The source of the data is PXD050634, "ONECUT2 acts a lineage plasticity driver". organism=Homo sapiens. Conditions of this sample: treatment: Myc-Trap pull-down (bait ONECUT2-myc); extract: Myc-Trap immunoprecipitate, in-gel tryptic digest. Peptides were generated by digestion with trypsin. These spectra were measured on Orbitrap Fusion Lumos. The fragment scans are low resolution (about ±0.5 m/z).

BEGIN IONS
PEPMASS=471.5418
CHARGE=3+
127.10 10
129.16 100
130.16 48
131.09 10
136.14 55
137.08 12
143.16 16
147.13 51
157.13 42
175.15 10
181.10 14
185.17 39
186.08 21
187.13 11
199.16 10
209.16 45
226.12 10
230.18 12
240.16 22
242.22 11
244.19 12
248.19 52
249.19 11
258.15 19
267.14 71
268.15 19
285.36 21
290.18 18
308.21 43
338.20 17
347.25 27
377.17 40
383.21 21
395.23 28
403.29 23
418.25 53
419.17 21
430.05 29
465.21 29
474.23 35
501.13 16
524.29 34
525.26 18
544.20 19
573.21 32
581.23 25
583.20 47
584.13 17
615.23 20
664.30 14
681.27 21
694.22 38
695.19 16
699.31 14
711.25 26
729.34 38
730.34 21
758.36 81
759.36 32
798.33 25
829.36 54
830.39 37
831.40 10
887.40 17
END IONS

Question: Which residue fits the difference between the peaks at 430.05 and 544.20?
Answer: The difference is 114.15, which corresponds to asparagine (N), residue mass 114.04.

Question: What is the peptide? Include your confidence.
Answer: GDKENASQC(+57.02)FEK
P(correct): 0.99

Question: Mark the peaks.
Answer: 129.16 y_1-H2O+, 147.13 y_1+, 258.15 y_2-H2O+, 308.21 b_6++, 430.05 b_4+, 544.20 b_5+, 583.20 y_4+, 584.13 y_4+ M+1, 615.23 b_6+, 711.25 y_5+, 798.33 y_6+

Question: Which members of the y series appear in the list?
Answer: y1, y4, y5 and y6.

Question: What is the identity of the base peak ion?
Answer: The peak at m/z 129.16 belongs to y_1-H2O+, i.e. the last residue (K), charge 1+ after loss of water.

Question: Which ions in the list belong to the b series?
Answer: b4, b5 and b6.